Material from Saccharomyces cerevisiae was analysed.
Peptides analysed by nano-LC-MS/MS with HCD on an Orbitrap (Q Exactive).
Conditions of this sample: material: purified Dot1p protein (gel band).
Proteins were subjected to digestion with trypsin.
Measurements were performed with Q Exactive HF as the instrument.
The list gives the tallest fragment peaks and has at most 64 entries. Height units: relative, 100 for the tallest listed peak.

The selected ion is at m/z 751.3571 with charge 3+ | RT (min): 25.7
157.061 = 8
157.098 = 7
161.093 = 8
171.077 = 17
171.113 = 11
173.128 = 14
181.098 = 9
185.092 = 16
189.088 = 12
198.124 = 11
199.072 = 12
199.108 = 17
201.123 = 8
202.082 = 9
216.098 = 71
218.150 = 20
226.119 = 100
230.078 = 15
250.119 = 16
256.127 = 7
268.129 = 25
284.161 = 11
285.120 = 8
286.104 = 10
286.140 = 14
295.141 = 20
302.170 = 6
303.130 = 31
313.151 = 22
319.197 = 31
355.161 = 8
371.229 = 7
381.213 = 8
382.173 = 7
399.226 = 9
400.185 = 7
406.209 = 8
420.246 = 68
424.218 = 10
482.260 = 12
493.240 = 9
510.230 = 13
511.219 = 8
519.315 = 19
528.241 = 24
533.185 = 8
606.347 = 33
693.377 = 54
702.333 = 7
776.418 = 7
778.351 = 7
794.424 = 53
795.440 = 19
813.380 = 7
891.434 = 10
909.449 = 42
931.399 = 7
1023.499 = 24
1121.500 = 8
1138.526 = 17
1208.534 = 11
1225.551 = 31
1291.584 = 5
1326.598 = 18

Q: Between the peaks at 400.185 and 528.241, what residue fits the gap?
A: The gap comes to 128.056. The residue that fits is glutamine (Q), residue mass 128.059.

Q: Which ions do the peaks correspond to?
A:
m/z 218.150: y2 +AK
m/z 319.197: y3 +T
m/z 420.246: y4 +T
m/z 519.315: y5 +V
m/z 606.347: y6 +S
m/z 693.377: y7 +S
m/z 794.424: y8 +T
m/z 909.449: y9 +D
m/z 1023.499: y10 +N
m/z 1138.526: y11 +D
m/z 1225.551: y12 +S
m/z 1326.598: y13 +T
m/z 216.098: b2 +TN
m/z 303.130: b3 +S
m/z 400.185: b4 +P
m/z 528.241: b5 +Q
m/z 813.380: b8 +PTS
m/z 201.123: y2-NH3
m/z 302.170: y3-NH3
m/z 776.418: y8-H2O
m/z 891.434: y9-H2O
m/z 1121.500: y11-NH3
m/z 1208.534: y12-NH3
m/z 199.072: b2-NH3
m/z 285.120: b3-H2O
m/z 286.104: b3-NH3
m/z 382.173: b4-H2O
m/z 510.230: b5-H2O
m/z 511.219: b5-NH3
m/z 157.098: internal SP-CO
m/z 161.093: internal TS-CO
m/z 171.077: internal TS-H2O
m/z 171.113: internal PT-CO
m/z 181.098: internal PT-H2O
m/z 185.092: internal SP
m/z 189.088: internal TS
m/z 198.124: internal PQ-CO
m/z 199.108: internal PT
m/z 202.082: internal NS
m/z 226.119: internal PQ
m/z 230.078: internal DN
m/z 268.129: internal PTS-H2O
m/z 286.140: internal PTS
m/z 295.141: internal SPQ-H2O
m/z 313.151: internal SPQ
m/z 399.226: internal PTSL
m/z 424.218: internal PQPT

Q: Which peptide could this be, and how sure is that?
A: TNSPQPTSLTSDNDTSSVTTAK (prob. 99%)

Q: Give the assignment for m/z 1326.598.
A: That's y13 at m/z 1326.598, in other words the last 13 residues (TSDNDTSSVTTAK), charge 1+.